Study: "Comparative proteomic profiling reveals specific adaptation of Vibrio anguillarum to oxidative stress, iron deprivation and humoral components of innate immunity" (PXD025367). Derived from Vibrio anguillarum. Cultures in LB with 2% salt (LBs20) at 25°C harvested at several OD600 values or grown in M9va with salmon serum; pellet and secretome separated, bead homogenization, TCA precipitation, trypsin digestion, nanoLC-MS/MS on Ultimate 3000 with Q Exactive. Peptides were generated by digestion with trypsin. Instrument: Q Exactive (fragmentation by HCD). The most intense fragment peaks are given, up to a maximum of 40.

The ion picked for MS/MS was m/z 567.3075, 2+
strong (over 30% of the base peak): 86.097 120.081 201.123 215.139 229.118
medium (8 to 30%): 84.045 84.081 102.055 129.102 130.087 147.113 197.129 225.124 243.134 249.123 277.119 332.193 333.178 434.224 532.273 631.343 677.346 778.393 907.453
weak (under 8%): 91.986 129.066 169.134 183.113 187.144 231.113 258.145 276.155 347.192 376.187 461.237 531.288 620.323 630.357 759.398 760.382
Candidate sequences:
- ELLTGSVSAEK [confident]
Explained intensity: 53% | Backbone bonds with an ion: 8 of 10 | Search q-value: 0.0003 | Species: Vibrio anguillarum | Neutral mass: 1132.600 Da | Residues the ladder does not order: E1-L2, S6-V7
Ions assigned:
m/z 84.045: imm E-H2O
m/z 84.081: imm K-NH3
m/z 86.097: imm L/I
m/z 102.055: a1
m/z 129.102: y1-H2O
m/z 130.087: y1-NH3
m/z 147.113: y1
m/z 215.139: a2
m/z 225.124: b2-H2O
m/z 243.134: b2
m/z 258.145: y2-H2O
m/z 276.155: y2
m/z 347.192: y3
m/z 434.224: y4
m/z 620.323: y6
m/z 677.346: y7
m/z 760.382: y8-H2O
m/z 778.393: y8
Further peaks fit a co-eluting peptide: VEFEVAQGQK [z=2] - b2 229.118, y3 332.193, b3 376.187, y5 531.288, y6 630.357, y7 759.398